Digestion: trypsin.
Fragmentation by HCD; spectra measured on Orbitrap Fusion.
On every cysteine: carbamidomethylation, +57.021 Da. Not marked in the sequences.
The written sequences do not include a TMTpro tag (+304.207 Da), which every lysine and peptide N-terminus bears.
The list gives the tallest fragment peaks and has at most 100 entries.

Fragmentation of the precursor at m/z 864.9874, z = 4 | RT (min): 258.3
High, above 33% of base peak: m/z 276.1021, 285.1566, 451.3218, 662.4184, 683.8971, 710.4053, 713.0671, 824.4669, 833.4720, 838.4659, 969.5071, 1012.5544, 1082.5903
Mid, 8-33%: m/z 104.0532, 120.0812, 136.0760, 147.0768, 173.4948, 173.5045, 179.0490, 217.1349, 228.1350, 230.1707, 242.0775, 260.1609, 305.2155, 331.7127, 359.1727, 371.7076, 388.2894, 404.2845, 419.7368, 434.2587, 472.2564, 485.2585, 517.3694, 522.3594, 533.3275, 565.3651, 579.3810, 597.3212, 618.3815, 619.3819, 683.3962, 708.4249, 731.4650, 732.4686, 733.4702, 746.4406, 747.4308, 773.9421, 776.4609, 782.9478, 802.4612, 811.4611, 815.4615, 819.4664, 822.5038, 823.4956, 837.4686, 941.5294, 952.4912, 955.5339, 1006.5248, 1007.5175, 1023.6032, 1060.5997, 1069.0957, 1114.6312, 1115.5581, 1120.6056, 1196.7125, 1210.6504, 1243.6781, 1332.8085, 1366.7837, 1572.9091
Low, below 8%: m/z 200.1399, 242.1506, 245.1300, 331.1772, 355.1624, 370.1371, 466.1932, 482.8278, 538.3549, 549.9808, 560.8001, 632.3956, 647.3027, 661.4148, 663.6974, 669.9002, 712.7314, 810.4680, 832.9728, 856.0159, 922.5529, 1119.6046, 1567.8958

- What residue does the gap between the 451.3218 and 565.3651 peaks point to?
  Gap of 114.0433 observed, consistent with residue mass 114.0429 for asparagine (N).

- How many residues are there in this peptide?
  A total of 23 residues.

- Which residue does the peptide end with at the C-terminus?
  Lysine [K].

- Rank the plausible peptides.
  QKVEGSEPTTPFNLFIGNLNPNK 99%

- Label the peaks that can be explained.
  y3 (662.4184); b10^2 (833.4720); b7^2 (683.8971); y1 (451.3218); b10-H2O^2 (824.4669); b13^2 (1012.5544); internal IGN (285.1566); y4 (776.4609); internal PFN (359.1727); b6^2 (619.3819); b9^2 (782.9478); y3^2 (331.7127); b14^2 (1069.0957); whole tag (305.2155); y2 (565.3651); b12^2 (955.5339); F immonium (120.0812); b9-H2O^2 (773.9421); internal PFNL (472.2564); b7 (1366.7837); b3^2 (482.8278)
Likely interfering peptide: EYLQMLQNGSLQ/2 at m/z 864.46, with y1 (147.0768); y2 (260.1609); b2 (597.3212); b3 (710.4053); b4 (838.4659); b5 (969.5071); b6 (1082.5903); b7 (1210.6504)